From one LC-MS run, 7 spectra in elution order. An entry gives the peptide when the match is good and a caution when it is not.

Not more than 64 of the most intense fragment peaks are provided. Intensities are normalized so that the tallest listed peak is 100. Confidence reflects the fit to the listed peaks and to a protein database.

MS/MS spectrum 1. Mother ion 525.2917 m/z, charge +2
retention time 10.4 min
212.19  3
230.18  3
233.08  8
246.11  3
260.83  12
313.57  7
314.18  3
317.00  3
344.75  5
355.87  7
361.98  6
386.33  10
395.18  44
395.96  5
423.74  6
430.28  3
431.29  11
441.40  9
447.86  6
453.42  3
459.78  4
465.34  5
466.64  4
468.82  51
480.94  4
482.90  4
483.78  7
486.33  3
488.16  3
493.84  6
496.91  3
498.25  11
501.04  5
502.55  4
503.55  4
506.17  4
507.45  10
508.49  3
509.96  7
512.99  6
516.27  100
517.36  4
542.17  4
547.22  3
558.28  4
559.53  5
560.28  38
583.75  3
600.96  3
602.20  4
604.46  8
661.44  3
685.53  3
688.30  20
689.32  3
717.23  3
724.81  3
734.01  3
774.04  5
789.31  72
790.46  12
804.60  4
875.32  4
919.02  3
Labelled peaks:
233.08	a2
246.11	y2
260.83	b2
317.00	y3
361.98	b3
386.33	y7-18^2
395.18	y7^2
431.29	y4
468.82	y8^2
516.27	prec-18^2
542.17	y5-18
560.28	y5
602.20	b5-17
688.30	y6
689.32	y6 isotope
789.31	y7
790.46	y7 isotope
875.32	b8
Ranked matches: {"IFTKENAAR": "99%"}

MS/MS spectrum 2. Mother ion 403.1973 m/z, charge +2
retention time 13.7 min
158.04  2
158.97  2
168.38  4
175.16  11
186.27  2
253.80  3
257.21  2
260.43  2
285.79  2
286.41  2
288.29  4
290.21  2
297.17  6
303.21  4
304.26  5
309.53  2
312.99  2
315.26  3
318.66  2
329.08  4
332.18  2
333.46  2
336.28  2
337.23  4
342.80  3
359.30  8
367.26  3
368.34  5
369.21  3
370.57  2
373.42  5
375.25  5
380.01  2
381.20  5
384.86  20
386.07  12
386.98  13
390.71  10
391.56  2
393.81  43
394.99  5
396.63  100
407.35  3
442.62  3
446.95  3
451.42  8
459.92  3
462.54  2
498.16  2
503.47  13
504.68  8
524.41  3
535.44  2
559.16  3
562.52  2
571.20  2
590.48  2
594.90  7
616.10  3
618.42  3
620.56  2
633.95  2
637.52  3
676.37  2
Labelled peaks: no assignments
Ranked matches: none found

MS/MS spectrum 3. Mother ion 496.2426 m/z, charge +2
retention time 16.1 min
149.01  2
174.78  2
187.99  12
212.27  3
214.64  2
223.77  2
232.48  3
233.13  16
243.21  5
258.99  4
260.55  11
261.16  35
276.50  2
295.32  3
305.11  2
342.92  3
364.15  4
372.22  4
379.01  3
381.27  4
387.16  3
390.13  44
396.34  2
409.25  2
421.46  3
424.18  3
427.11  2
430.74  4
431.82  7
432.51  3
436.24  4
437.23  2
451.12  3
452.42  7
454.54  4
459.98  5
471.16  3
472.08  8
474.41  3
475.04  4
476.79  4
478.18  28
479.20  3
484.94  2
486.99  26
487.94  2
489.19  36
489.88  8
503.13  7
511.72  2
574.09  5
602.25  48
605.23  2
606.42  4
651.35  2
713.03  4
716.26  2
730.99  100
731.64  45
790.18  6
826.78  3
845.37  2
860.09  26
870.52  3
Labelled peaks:
233.13	a2
261.16	b2
390.13	y3
471.16	y4-18
472.08	y4-17
486.99	prec-18^2
489.19	y4
503.13	b4
602.25	y5
716.26	b6
845.37	b7
Ranked matches: {"MEEIVNEK": "95%"}

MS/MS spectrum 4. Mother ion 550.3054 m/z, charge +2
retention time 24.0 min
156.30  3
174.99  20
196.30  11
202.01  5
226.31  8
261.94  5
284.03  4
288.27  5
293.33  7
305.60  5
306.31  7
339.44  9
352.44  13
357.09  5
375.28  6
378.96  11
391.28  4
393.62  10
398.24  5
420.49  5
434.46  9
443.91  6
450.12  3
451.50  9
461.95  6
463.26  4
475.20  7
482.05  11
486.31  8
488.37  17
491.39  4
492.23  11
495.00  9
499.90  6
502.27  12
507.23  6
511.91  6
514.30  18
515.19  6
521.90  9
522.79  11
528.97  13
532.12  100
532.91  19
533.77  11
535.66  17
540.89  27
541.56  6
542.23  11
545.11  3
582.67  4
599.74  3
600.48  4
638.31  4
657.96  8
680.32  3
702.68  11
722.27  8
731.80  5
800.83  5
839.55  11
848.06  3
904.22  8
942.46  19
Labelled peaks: no assignments
Ranked matches: none found

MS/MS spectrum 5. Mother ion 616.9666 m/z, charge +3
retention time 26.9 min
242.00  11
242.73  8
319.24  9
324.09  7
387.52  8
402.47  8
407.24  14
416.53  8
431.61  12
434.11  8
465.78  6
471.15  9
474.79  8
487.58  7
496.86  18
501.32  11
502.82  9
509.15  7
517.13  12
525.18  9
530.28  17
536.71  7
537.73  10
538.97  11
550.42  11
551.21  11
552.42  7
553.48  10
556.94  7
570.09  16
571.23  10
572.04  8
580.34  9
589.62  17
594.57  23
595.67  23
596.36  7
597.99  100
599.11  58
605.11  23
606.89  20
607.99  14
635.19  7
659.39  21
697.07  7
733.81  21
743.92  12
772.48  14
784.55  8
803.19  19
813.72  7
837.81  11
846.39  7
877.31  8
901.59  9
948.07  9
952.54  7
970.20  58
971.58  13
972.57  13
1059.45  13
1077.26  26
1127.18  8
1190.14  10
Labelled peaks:
465.78	b9-18^2
474.79	b9^2
530.28	b5 or y4
659.39	y5
772.48	y6
877.31	b8
901.59	y7
1059.45	b10-18
Ranked matches: {"DQGQTVTM[Oxidation]AEIEQNIR": "90%"}

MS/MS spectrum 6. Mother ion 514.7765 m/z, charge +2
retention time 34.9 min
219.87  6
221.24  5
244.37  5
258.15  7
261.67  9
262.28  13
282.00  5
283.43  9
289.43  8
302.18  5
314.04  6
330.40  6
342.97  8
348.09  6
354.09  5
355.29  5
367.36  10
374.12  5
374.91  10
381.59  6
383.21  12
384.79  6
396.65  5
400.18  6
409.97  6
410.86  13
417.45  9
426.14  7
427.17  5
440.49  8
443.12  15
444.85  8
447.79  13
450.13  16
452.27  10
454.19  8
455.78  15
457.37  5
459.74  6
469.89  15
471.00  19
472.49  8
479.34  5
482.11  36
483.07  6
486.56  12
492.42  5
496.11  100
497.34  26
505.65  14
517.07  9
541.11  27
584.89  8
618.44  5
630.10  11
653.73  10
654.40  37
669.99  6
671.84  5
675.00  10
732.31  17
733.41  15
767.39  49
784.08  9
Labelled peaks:
262.28	b2 or y5-18^2
454.19	y4
505.65	prec-18^2
541.11	y5
654.40	y6
767.39	y7
Ranked matches: {"FNLLSYGSK": "55%"}

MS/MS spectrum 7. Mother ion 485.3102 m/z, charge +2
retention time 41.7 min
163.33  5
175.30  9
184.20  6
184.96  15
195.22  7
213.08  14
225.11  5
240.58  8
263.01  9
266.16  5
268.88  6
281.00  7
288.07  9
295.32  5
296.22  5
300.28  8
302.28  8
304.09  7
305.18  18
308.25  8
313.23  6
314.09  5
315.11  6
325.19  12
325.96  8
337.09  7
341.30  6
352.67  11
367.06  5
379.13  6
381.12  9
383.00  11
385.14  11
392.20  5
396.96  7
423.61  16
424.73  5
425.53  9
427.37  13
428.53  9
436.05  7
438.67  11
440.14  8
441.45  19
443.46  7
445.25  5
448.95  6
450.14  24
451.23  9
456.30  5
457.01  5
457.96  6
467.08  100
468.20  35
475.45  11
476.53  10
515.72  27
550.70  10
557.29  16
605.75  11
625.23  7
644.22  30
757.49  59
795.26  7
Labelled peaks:
175.30	y1
184.96	a2
195.22	b2-18
213.08	b2
288.07	y2
308.25	b3-18
644.22	y5
757.49	y6
Ranked matches: {"VLLENLLR": "80%"}

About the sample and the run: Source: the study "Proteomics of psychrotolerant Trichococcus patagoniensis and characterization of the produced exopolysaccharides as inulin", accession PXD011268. organism=Trichococcus patagoniensis. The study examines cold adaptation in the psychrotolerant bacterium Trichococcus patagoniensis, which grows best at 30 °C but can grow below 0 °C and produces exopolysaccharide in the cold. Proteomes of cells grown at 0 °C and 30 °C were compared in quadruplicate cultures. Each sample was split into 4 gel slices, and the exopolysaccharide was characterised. Sample conditions: strain: DSM 18806T; material: cells; treatment: growth at 0 °C; extract: French press lysate, in-gel tryptic digest; fraction: gel slice a. The protease here was trypsin. Fragment spectra were generated by CID and measured on LTQ Orbitrap. Low-resolution MS/MS; allow 0.5 m/z on fragment masses.